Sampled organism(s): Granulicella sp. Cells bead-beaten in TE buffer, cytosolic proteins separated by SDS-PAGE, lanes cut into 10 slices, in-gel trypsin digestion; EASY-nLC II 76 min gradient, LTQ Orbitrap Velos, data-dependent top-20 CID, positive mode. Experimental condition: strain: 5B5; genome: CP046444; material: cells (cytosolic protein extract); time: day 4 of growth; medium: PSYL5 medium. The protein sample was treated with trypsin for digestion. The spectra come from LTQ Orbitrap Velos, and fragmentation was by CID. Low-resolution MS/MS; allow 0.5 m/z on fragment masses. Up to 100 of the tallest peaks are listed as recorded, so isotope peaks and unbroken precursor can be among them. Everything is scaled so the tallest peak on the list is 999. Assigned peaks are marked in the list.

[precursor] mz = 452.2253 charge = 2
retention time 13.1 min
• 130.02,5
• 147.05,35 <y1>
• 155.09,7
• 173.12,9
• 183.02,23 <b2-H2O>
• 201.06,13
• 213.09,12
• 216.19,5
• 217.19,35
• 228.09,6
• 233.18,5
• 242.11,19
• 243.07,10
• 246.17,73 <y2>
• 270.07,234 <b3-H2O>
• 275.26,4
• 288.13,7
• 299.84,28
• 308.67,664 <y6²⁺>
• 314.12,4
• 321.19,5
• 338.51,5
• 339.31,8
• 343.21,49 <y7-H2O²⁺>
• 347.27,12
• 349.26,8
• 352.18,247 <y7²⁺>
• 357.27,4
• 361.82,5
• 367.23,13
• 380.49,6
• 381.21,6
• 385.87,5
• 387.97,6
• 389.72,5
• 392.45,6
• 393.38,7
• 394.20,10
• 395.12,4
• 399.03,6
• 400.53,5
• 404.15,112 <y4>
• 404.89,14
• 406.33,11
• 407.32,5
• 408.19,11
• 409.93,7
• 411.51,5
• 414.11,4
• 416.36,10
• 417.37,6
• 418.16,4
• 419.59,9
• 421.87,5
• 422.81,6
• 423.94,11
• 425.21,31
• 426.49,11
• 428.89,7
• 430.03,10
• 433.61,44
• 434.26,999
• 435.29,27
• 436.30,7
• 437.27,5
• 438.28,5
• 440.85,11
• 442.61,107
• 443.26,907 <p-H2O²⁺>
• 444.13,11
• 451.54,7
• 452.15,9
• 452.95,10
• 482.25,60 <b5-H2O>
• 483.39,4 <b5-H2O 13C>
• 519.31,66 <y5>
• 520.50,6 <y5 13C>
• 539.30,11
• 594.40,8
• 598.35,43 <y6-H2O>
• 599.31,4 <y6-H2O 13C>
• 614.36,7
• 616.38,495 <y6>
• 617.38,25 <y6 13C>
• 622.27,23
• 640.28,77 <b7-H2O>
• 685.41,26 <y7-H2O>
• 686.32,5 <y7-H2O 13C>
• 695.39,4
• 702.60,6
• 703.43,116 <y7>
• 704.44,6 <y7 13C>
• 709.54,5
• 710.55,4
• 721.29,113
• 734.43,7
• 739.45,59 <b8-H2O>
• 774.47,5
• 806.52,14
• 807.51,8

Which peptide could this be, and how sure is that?
EASPDGTVK [99%]

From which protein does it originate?
Large ribosomal subunit protein uL14 (rplN, A0A7W7ZA48, Granulicella aggregans), residues 46 to 54; it is shared, with other genes numbering 1.

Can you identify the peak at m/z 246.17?
The peak at m/z 246.17 comes from y2, that is, the last 2 residues (VK), charge 1+.